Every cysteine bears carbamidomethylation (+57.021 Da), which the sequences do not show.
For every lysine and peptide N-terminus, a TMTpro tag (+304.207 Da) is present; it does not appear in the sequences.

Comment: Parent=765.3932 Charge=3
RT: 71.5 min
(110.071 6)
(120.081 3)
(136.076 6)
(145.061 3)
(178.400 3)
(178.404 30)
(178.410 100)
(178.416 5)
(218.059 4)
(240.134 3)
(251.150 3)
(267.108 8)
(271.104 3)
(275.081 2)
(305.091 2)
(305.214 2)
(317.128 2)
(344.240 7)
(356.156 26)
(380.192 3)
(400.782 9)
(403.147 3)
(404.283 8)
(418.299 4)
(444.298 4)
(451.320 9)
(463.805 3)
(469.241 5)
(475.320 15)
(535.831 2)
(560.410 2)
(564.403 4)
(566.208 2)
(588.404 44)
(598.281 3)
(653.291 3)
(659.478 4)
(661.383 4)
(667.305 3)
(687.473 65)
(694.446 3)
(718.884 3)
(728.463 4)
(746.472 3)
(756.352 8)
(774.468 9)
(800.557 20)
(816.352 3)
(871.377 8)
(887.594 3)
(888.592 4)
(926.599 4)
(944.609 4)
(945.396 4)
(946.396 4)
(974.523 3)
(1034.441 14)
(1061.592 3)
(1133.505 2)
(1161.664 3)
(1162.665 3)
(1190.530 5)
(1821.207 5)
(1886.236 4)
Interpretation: VALVLSGCGVYDGTEIHEA, probability 99%
Modified residues: only the fixed ones | Precursor mass error: -0.3 ppm | Bonds covered: 15 of 18 | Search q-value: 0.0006 | Species: Homo sapiens | Measured neutral mass: 2293.158 Da | Order not fixed by the main ion series: G13-T14, H17-A19
Peak identities:
- b4, 687.473
- b3, 588.404
- y3, 356.156
- b5, 800.557
- b2, 475.320
- y9, 1034.441
- y7, 756.352
- y8, 871.377
- internal HE, 267.108
- b1, 404.283
- imm. H, 110.071
- imm. Y, 136.076
- y4, 469.241
- y11, 1190.530
- internal GC, 218.059
- b7-H2O, 926.599
- b7, 944.609
- a4, 659.478
- internal IH, 251.150
- b9 isotope, 1162.665
- internal EIH, 380.192
- b6, 887.594
- internal SG, 145.061
- y5, 598.281
- b9, 1161.664
- internal DGTE, 403.147
- y10, 1133.505
- internal GCG, 275.081
- internal SGC, 305.091
- internal CGV, 317.128
- a3, 560.410
- intact tag, 305.214

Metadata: The sample comes from Homo sapiens. Protein digestion was performed with trypsin. The fragmentation method was HCD, and the measurements were made on Orbitrap Fusion Lumos.